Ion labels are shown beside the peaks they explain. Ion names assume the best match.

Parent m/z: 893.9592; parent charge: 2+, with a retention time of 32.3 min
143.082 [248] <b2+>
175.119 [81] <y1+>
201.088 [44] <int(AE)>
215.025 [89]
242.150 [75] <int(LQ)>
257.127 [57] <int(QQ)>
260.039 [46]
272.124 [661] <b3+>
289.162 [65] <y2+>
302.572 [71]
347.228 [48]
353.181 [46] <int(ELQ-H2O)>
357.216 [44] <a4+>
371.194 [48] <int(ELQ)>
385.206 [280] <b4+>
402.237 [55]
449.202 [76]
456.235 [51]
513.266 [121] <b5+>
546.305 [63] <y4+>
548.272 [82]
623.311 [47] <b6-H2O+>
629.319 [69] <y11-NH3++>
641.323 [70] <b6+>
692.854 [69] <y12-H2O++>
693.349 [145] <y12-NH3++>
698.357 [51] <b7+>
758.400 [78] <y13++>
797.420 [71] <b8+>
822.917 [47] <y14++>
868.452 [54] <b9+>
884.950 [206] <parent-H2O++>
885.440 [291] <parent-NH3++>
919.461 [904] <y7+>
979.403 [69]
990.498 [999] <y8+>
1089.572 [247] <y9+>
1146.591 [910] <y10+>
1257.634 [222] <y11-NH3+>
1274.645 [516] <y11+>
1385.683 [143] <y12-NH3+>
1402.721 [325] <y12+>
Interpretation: AAELQQGVAPFEEKNR (high, 99%)
PTMs: none
Cleavages seen: 11 of 15

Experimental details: The peptides come from proteins digested with trypsin. Instrument of acquisition: Q Exactive HF.